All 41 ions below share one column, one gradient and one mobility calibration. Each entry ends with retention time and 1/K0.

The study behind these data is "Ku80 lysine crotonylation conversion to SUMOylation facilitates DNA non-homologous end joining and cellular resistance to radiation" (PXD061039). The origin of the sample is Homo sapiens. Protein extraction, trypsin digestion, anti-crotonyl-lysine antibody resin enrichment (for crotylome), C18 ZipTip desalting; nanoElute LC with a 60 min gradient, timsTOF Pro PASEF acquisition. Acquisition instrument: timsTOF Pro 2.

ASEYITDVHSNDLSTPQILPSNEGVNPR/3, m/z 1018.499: 49.3 min, 1/K0 1.047
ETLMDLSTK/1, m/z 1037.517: 28.1 min, 1/K0 1.234
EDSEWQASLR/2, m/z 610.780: 22.3 min, 1/K0 0.899
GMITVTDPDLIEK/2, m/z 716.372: 47.0 min, 1/K0 1.019
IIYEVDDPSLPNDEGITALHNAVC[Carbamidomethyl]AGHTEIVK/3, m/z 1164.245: 61.4 min, 1/K0 1.161
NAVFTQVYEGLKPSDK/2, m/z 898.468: 39.2 min, 1/K0 1.168
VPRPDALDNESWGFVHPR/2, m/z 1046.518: 40.8 min, 1/K0 1.223
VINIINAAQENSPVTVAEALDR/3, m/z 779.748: 73.8 min, 1/K0 0.944
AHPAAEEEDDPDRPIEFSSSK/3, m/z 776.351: 14.9 min, 1/K0 0.915
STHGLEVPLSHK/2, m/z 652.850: 9.7 min, 1/K0 0.971
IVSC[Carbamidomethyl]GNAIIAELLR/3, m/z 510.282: 72.9 min, 1/K0 0.831
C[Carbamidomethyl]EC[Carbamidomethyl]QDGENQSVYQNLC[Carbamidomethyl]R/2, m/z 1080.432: 19.9 min, 1/K0 1.174
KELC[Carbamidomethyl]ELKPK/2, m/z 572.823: 3.7 min, 1/K0 0.925
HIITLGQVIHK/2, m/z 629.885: 23.1 min, 1/K0 0.984
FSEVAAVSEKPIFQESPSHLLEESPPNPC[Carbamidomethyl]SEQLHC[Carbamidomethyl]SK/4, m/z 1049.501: 51.7 min, 1/K0 1.155
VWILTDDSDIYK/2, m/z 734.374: 57.7 min, 1/K0 1.042
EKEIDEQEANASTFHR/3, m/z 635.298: 9.0 min, 1/K0 0.919
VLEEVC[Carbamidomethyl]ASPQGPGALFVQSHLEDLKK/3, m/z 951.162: 55.0 min, 1/K0 1.082
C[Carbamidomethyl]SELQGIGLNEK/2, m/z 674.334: 26.2 min, 1/K0 0.975
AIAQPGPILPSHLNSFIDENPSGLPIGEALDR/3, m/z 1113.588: 77.9 min, 1/K0 1.107
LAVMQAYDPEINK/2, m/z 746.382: 38.9 min, 1/K0 1.021
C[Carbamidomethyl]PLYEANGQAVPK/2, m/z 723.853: 18.8 min, 1/K0 1.020
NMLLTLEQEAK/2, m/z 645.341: 47.0 min, 1/K0 0.989
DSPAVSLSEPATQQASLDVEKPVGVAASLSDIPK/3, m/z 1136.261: 68.0 min, 1/K0 1.130
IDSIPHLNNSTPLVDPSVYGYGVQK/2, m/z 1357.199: 58.7 min, 1/K0 1.342
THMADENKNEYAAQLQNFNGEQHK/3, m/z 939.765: 17.4 min, 1/K0 1.108
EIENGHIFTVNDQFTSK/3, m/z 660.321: 36.8 min, 1/K0 0.864
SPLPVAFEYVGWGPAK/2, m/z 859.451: 72.9 min, 1/K0 1.092
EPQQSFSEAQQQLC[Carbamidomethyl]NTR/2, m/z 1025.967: 26.5 min, 1/K0 1.166
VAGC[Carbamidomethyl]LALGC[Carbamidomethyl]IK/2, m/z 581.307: 32.0 min, 1/K0 0.906
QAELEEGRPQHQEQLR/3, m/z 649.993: 6.4 min, 1/K0 0.878
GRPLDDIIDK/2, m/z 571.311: 21.7 min, 1/K0 0.895
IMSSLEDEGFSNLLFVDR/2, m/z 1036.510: 78.3 min, 1/K0 1.215
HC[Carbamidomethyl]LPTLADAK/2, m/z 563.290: 12.9 min, 1/K0 0.912
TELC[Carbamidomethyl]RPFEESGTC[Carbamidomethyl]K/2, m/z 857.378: 14.0 min, 1/K0 1.074
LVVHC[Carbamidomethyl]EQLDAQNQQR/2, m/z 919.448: 12.1 min, 1/K0 1.123
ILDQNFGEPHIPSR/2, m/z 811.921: 32.9 min, 1/K0 1.063
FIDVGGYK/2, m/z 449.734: 24.5 min, 1/K0 0.788
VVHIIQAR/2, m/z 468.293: 7.4 min, 1/K0 0.863
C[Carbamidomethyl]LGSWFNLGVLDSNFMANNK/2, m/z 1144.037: 83.4 min, 1/K0 1.249
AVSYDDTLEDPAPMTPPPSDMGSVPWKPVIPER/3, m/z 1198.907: 69.7 min, 1/K0 1.112